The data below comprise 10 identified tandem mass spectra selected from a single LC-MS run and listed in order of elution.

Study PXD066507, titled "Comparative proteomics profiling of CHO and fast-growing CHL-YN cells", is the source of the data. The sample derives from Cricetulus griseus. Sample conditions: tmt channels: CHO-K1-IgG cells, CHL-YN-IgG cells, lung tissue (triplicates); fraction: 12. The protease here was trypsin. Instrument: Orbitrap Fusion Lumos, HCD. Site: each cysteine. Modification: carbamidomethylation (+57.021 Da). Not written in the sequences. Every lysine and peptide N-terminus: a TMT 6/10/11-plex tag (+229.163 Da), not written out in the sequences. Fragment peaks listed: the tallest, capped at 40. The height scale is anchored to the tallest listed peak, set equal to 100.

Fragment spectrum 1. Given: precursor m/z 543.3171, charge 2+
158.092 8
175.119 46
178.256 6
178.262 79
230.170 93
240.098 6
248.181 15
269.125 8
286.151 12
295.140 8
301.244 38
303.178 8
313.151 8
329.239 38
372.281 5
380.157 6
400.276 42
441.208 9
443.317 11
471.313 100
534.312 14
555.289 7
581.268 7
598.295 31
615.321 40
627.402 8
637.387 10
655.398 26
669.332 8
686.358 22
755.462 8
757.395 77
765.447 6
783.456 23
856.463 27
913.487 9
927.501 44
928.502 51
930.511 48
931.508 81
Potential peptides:
- VAAPSQQR (confidence 99%)
Modifications: only the fixed ones
Mass error: +0.4 ppm
Share of listed intensity explained: 64%
Organism: Cricetulus griseus
Observed mass: 1084.620 Da
What each peak is: 158.092 is y1-NH3; 175.119 is y1; 230.170 is cleaved tag; 286.151 is y2-NH3; 295.140 is int PSQ-H2O; 301.244 is a1; 303.178 is y2; 313.151 is int PSQ; 329.239 is b1; 372.281 is a2; 400.276 is b2; 441.208 is int PSQQ; 443.317 is a3; 471.313 is b3; 534.312 is precursor-H2O 2+; 598.295 is y5-NH3; 615.321 is y5; 627.402 is a5; 637.387 is b5-H2O; 655.398 is b5; 669.332 is y6-NH3; 686.358 is y6; 755.462 is a6; 757.395 is y7; 765.447 is b6-H2O; 783.456 is b6

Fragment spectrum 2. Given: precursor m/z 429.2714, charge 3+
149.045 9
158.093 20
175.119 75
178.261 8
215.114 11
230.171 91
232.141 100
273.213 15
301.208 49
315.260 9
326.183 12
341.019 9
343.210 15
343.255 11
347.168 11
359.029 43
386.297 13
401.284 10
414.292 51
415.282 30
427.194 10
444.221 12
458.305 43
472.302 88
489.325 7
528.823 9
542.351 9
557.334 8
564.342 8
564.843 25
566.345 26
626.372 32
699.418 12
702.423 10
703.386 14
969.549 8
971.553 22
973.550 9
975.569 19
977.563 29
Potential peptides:
- IEKNPAR (confidence 99%)
Modifications: only the fixed ones
Mass error: +0.3 ppm
Share of listed intensity explained: 35%
Organism: Cricetulus griseus
Observed mass: 1284.792 Da
What each peak is: 158.093 is y1-NH3; 175.119 is y1; 230.171 is cleaved tag; 315.260 is a1; 326.183 is y3-NH3; 343.210 is y3; 343.255 is b1; 415.282 is b3 2+; 472.302 is b2

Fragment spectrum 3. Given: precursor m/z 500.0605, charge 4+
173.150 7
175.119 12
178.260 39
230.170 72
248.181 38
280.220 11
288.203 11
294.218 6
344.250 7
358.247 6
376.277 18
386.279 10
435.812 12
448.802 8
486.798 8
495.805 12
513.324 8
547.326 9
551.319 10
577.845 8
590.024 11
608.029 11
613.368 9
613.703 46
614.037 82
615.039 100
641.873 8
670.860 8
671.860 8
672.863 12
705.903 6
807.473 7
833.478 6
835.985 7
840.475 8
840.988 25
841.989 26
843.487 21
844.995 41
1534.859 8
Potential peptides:
- KQQEEYKK (confidence 90%)
Modifications: only the fixed ones
Mass error: +0.0 ppm
Share of listed intensity explained: 23%
Observed mass: 1996.213 Da
What each peak is: 230.170 is cleaved tag; 294.218 is b1 2+; 358.247 is b2 2+; 376.277 is y1; 448.802 is y3 2+; 486.798 is b4 2+; 495.805 is precursor-NH3 4+; 513.324 is y4 2+; 551.319 is b5 2+; 577.845 is y5 2+; 641.873 is y6 2+; 705.903 is y7 2+

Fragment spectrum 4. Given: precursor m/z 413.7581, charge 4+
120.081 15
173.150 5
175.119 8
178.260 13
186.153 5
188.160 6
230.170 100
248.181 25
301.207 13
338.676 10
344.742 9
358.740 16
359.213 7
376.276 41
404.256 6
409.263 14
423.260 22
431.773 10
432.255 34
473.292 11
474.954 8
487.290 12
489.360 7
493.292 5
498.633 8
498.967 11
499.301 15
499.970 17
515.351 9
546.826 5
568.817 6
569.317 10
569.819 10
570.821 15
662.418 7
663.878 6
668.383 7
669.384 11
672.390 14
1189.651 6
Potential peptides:
- EKEQFRK (confidence 99%)
Modifications: only the fixed ones
Mass error: +0.4 ppm
Share of listed intensity explained: 42%
Organism: Cricetulus griseus
Observed mass: 1651.003 Da
What each peak is: 120.081 is imm. F; 230.170 is cleaved tag; 358.740 is b2 2+; 359.213 is b1; 376.276 is y1; 404.256 is y4 2+; 423.260 is b3 2+; 487.290 is b4 2+; 515.351 is y2-NH3; 662.418 is y3-NH3

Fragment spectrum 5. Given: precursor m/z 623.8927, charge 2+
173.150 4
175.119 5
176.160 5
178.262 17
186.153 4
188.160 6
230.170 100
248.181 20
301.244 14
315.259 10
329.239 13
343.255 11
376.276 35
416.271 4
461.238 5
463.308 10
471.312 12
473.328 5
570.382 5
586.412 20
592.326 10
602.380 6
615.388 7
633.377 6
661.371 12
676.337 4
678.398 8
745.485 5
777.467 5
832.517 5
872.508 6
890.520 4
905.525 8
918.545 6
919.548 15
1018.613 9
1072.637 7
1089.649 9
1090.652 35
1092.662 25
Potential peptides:
- VSSGTPIK (confidence 98%)
Modifications: only the fixed ones
Mass error: +0.8 ppm
Share of listed intensity explained: 42%
Observed mass: 1245.771 Da
What each peak is: 230.170 is cleaved tag; 301.244 is a1; 329.239 is b1; 376.276 is y1; 416.271 is b2; 586.412 is y3; 633.377 is a5; 661.371 is b5; 918.545 is y7

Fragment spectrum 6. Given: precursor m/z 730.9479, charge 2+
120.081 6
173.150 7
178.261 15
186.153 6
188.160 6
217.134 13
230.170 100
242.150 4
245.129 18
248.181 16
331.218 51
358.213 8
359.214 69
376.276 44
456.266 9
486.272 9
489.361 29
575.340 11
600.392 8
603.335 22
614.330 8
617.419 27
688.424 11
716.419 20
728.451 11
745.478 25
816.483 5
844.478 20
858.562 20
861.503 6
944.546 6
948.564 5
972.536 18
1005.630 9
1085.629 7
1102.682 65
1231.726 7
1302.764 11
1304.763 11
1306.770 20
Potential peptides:
- EPFLQQLK (confidence 99%)
Modifications: only the fixed ones
Mass error: +0.5 ppm
Share of listed intensity explained: 85%
Organism: Cricetulus griseus
Observed mass: 1459.881 Da
What each peak is: 120.081 is imm. F; 217.134 is int PF-CO; 230.170 is cleaved tag; 242.150 is int LQ; 245.129 is int PF; 331.218 is a1; 358.213 is int PFL; 359.214 is b1; 376.276 is y1; 456.266 is b2; 486.272 is int PFLQ; 489.361 is y2; 575.340 is a3; 600.392 is y3-NH3; 603.335 is b3; 614.330 is int PFLQQ; 617.419 is y3; 688.424 is a4; 716.419 is b4; 728.451 is y4-NH3; 745.478 is y4; 816.483 is a5; 844.478 is b5; 858.562 is y5; 944.546 is a6; 972.536 is b6; 1005.630 is y6; 1085.629 is b7; 1102.682 is y7

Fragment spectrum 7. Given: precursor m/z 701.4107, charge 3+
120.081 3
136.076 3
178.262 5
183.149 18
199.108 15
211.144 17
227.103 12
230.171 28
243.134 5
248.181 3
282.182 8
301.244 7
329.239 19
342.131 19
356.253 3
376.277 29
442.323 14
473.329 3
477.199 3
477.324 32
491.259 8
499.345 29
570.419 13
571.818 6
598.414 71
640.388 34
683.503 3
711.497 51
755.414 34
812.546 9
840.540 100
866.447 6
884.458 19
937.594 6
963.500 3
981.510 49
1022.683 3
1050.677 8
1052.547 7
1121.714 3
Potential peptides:
- VIGVLEPLAPEDYTK (confidence 99%)
Modifications: only the fixed ones
Mass error: +1.2 ppm
Share of listed intensity explained: 96%
Organism: Cricetulus griseus
Observed mass: 2101.210 Da
What each peak is: 136.076 is imm. Y; 183.149 is int PL-CO; 199.108 is int EP-CO; 211.144 is int PL; 227.103 is int EP; 230.171 is cleaved tag; 243.134 is int LE; 282.182 is int PLA; 301.244 is a1; 329.239 is b1; 342.131 is int PED; 376.277 is y1; 442.323 is b2; 477.324 is y2; 491.259 is y6 2+; 499.345 is b3; 570.419 is a4; 598.414 is b4; 640.388 is y3; 683.503 is a5; 711.497 is b5; 755.414 is y4; 812.546 is a6; 840.540 is b6; 866.447 is y5-H2O; 884.458 is y5; 937.594 is b7; 963.500 is y6-H2O; 981.510 is y6; 1022.683 is a8; 1050.677 is b8; 1052.547 is y7; 1121.714 is b9

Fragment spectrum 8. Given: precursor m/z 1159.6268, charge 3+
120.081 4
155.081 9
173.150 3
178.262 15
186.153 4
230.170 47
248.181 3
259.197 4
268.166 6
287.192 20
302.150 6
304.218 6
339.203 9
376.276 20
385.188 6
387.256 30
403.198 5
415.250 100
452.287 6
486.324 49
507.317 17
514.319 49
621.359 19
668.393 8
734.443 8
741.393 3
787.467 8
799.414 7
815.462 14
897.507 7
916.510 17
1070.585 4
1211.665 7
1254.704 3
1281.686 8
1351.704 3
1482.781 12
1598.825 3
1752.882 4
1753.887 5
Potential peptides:
- GQVPGFTPGLAILQVGDRDDSNLYINMK (confidence 99%)
Modifications: only the fixed ones
Mass error: +1.3 ppm
Share of listed intensity explained: 88%
Observed mass: 3475.859 Da
What each peak is: 120.081 is imm. F; 155.081 is int PG; 230.170 is cleaved tag; 259.197 is a1; 268.166 is int PGL; 287.192 is b1; 302.150 is int PGF; 339.203 is int PGLA; 376.276 is y1; 387.256 is a2; 403.198 is int PGFT; 415.250 is b2; 452.287 is int PGLAI; 486.324 is a3; 507.317 is y2; 514.319 is b3; 621.359 is y3; 668.393 is b5; 734.443 is y4; 787.467 is a6; 799.414 is y11 2+; 815.462 is b6; 897.507 is y5; 916.510 is b7; 1070.585 is b9; 1211.665 is y8; 1254.704 is b11; 1281.686 is b23-H2O 2+

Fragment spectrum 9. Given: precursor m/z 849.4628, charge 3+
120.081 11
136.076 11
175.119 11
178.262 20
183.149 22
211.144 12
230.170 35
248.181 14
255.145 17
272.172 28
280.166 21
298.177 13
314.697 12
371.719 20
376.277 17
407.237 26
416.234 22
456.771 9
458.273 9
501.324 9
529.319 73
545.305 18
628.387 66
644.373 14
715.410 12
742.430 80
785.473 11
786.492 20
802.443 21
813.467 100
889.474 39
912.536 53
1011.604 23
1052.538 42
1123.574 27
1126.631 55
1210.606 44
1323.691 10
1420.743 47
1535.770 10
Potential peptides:
- DALVNAVVDPLSAYSSAVSSVPR (confidence 99%)
Modifications: only the fixed ones
Mass error: +2.9 ppm
Share of listed intensity explained: 87%
Observed mass: 2545.367 Da
What each peak is: 136.076 is imm. Y; 175.119 is y1; 183.149 is int PL-CO; 211.144 is int PL; 230.170 is cleaved tag; 255.145 is y2-NH3; 272.172 is y2; 280.166 is int PLS-H2O; 298.177 is int PLS; 416.234 is b2; 458.273 is y4; 501.324 is a3; 529.319 is b3; 545.305 is y5; 628.387 is b4; 644.373 is y6; 715.410 is y7; 742.430 is b5; 785.473 is a6; 802.443 is y8; 813.467 is b6; 889.474 is y9; 912.536 is b7; 1011.604 is b8; 1052.538 is y10; 1123.574 is y11; 1126.631 is b9; 1210.606 is y12; 1323.691 is y13; 1420.743 is y14; 1535.770 is y15

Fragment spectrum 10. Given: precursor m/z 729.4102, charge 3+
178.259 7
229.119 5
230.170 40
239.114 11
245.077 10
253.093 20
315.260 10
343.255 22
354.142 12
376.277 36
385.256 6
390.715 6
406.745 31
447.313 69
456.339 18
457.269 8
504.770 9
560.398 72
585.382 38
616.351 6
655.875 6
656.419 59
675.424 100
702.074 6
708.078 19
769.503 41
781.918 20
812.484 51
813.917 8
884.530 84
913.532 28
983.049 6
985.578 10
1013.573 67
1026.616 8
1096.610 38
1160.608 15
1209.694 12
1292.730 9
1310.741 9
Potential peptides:
- LLEALDEM[Oxidation]LTHDIAK (confidence 99%)
Modifications: oxidation on M8
Mass error: +0.8 ppm
Share of listed intensity explained: 92%
Observed mass: 2185.209 Da
What each peak is: 229.119 is int LD; 230.170 is cleaved tag; 239.114 is int TH; 245.077 is int DE; 253.093 is int HD; 315.260 is a1; 343.255 is b1; 354.142 is int THD; 376.277 is y1; 406.745 is y5 2+; 447.313 is y2; 456.339 is b2; 457.269 is y6 2+; 560.398 is y3; 585.382 is b3; 656.419 is b4; 675.424 is y4; 708.078 is precursor-CH4SO 3+; 769.503 is b5; 812.484 is y5; 813.917 is b12 2+; 884.530 is b6; 913.532 is y6; 985.578 is a7; 1013.573 is b7; 1026.616 is y7; 1096.610 is b8-CH4SO; 1160.608 is b8; 1209.694 is b9-CH4SO; 1310.741 is b10-CH4SO